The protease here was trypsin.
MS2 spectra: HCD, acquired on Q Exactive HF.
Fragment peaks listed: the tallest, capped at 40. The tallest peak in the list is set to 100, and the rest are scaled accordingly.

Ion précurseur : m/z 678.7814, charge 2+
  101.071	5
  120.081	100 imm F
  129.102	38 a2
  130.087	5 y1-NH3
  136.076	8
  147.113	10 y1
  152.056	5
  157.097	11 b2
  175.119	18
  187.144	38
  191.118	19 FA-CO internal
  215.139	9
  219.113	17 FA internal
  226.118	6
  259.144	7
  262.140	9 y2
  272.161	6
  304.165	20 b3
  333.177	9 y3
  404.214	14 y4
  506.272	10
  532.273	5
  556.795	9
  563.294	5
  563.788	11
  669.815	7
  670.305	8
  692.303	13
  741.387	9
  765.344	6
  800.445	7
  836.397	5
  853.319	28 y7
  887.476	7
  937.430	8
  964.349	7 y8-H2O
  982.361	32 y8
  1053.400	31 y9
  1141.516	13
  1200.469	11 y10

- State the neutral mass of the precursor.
  1355.548 Da, obtained as 2 × (m/z − 1.00728).

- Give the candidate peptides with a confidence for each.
  * GVFAEC[Carbamidomethyl]C[Carbamidomethyl]Q[Deamidated]AADK, 90%